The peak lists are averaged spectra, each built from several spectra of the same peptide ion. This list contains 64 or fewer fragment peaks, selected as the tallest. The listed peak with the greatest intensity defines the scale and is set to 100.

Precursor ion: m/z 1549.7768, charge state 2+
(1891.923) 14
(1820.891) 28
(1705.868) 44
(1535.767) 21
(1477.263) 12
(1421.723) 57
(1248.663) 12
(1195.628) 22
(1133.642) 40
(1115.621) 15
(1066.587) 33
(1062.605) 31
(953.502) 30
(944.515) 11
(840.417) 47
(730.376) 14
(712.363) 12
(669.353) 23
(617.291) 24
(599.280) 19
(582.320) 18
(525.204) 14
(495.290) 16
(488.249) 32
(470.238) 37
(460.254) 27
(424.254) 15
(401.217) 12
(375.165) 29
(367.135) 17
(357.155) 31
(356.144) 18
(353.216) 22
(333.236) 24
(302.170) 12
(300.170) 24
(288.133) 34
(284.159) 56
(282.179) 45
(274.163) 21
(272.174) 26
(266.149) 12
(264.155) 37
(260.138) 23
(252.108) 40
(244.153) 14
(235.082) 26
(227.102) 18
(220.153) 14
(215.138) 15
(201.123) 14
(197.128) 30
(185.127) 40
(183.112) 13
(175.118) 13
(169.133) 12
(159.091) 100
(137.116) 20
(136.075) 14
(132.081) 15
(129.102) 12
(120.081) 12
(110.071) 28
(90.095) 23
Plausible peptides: {"ISTWLELM(cam)KADGINPEELLGDSSAAAPR(cam)": "40%", "ISTWLELMK(cam)ADGINPEELLGDSSAAAPR(cam)": "10%"}
Localization is not certain.
Interpreted peaks under the best match: imm(W) 159.091, b2-H2O 183.112, b2 201.123, b3-H2O 284.159, b3 302.170, PEE internal 356.144, STW-H2O internal 357.155, STW internal 375.165, TWL internal 401.217, a4 460.254, b4-H2O 470.238, b4 488.249, PEELL internal 582.320, b6-H2O 712.363, b6 730.376, y16-NH3²⁺ 840.417

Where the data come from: Derived from Escherichia coli. The technique used to fragment the peptides was HCD.